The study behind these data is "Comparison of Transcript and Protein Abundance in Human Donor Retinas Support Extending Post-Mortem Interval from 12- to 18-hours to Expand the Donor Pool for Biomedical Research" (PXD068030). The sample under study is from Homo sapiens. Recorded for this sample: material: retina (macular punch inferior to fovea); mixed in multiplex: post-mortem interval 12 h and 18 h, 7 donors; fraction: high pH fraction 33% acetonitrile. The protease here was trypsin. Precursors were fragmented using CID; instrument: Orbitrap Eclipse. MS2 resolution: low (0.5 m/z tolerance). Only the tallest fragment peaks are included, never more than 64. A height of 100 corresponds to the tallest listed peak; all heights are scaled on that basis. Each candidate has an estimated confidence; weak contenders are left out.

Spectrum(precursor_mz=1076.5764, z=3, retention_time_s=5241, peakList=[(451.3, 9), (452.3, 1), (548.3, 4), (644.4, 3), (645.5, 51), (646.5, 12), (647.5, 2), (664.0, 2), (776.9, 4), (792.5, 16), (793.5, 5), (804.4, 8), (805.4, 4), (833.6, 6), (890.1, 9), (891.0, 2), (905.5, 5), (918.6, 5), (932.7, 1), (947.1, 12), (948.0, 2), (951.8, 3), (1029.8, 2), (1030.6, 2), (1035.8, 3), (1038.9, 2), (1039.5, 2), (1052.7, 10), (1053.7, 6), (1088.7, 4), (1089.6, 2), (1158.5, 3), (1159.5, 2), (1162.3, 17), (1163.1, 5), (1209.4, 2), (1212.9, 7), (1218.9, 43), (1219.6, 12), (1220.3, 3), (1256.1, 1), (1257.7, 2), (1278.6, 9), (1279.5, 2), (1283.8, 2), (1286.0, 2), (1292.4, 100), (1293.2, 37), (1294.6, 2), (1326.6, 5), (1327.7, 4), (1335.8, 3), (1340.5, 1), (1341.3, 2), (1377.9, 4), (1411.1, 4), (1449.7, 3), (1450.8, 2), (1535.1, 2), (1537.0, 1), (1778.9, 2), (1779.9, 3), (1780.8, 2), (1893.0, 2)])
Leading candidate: [+304.2071]-THTC[+57.0215]PPC[+57.0215]PAPELLGGPSVFLFPPK[+304.2071], probability 0.99
Mods: a TMTpro tag on the N-terminus, carbamidomethylation on C4, carbamidomethylation on C7 and a TMTpro tag on K24 | Elemental formula: C137[13C]14H233N31[15N]4O38S2 | Calculated monoisotopic mass: 3226.7168 Da | Precursor error: -2.9 ppm | Cleavages seen: 16 of 23 | Measured neutral mass: 3226.707 Da | Stretches of unproven order: T1-T3, P5-C7, P8-A9, P10-E11, P16-S17
Ions assigned: b21++ = 1292.4, y3 = 645.5, b20++ = 1218.9, b19++ = 1162.3, y4 = 792.5, b15++ = 947.1, y3 13C = 646.5, y6 = 1052.7, y1 = 451.3, b13++ = 890.1, b4 = 804.4, y20++ = 1212.9, b12++ = 833.6, y6 13C = 1053.7, b14++ = 918.6, b9 = 1326.6, y5 = 905.5, y4 13C = 793.5, b11++ = 776.9, b18++ = 1088.7, y2 = 548.3, b9 13C = 1327.7, b4 13C = 805.4, b7 = 1158.5, b3 = 644.4, y17++ = 1035.8, y11 = 1449.7, y15++ = 951.8, y9 = 1335.8, b13 = 1778.9, b17++ = 1038.9, y11 13C = 1450.8, b15 = 1893.0, b7 13C = 1159.5, y1 13C = 452.3